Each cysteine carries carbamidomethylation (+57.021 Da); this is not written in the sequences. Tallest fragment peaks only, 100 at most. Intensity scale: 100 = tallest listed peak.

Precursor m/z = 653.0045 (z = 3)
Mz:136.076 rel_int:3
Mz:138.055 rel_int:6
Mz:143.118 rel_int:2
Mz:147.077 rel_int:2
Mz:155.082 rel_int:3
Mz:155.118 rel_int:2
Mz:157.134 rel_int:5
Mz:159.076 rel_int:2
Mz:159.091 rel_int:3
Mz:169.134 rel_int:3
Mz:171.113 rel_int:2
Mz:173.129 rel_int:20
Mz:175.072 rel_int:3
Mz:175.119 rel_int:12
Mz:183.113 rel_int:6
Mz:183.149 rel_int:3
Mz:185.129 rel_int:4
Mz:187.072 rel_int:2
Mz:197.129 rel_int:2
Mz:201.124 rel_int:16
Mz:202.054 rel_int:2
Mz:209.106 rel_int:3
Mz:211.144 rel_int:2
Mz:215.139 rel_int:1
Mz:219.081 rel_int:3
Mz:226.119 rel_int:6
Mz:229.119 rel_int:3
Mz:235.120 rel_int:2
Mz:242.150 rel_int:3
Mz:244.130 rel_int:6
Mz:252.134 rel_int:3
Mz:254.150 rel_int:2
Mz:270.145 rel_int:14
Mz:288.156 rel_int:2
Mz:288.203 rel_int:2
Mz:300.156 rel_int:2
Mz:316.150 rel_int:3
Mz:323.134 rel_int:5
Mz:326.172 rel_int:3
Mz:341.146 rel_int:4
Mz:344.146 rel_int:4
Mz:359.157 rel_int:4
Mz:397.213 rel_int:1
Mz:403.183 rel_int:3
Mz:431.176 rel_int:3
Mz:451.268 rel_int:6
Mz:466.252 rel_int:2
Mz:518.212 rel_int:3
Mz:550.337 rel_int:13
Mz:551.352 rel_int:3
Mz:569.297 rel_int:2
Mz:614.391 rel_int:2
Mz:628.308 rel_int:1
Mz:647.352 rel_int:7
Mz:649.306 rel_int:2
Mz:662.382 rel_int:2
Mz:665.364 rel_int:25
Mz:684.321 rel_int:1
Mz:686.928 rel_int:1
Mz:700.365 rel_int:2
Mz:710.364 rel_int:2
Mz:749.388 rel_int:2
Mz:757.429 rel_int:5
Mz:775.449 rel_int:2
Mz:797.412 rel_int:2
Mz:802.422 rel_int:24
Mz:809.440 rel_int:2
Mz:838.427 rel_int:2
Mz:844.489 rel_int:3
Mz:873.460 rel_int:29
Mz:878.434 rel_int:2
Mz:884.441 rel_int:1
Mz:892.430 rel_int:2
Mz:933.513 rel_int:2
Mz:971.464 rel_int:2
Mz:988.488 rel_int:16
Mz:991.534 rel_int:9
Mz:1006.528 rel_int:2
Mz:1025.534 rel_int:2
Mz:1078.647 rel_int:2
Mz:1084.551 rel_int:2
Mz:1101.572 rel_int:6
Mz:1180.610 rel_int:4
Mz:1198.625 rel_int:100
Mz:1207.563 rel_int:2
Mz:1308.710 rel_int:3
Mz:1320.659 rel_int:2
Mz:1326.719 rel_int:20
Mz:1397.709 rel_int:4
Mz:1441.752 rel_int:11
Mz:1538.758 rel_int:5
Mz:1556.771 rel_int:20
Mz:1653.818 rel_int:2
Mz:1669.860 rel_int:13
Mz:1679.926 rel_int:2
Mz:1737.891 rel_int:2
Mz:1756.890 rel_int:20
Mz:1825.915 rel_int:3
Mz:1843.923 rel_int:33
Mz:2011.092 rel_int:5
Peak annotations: 175.119 y1 +R, 288.203 y2 +L, 451.268 y3 +Y, 550.337 y4 +V, 665.364 y5 +D, 802.422 y6 +H, 873.460 y7 +A, 988.488 y8 +D, 1101.572 y9 +L, 1198.625 y10 +P, 1326.719 y11 +K, 1441.752 y12 +D, 1556.771 y13 +D, 1669.860 y14 +L, 1756.890 y15 +S, 1843.923 y16 +S, 201.124 b2 +IS, 288.156 b3 +S, 1084.551 b10, 647.352 y5-H2O, 971.464 y8-NH3, 1180.610 y10-H2O, 1308.710 y11-H2O, 1538.758 y13-H2O, 1825.915 y16-H2O, 183.113 b2-H2O, 270.145 b3-H2O, 838.427 b8-H2O, 569.297 b11-H2O 2+, 173.129 a2, 147.077 int SS-CO, 159.076 int DA-CO, 175.072 int SS, 183.149 int PL-CO, 187.072 int DA, 209.106 int AH, 211.144 int PL, 229.119 int LD, 244.130 int DK, 300.156 int LDA, 316.150 int SLD, 326.172 int PLD, 344.146 int LDD, 359.157 int DDK, 403.183 int SSLD, 431.176 int SLDD, 136.076 Imm-Y
Assignment: ISSLDDKPLDAHDVYLR
Assignment confidence: firm, 99%
Also possible: -
Modified residues: none; Precursor mass error: -1.8 ppm; Bond coverage: 16 of 16; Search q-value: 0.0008; From protein: 2,3,4,5-tetrahydropyridine-2,6-dicarboxylate N-succinyltransferase (dapD, A0ABY3Z979); Protein positions: 94-110; Protein's organism: Streptomyces rimosus; Neutral mass: 1955.992 Da; Residues the ladder does not order: none

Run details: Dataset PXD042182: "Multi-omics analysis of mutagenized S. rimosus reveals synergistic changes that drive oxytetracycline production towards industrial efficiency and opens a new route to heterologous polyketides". The sample is from Streptomyces rimosus subsp. rimosus. Recorded for this sample: material: cells. Proteolysis was carried out with trypsin. Tandem mass spectra were obtained on Q Exactive HF. Fragments with a clear isotope pattern were recalculated as singly charged ions.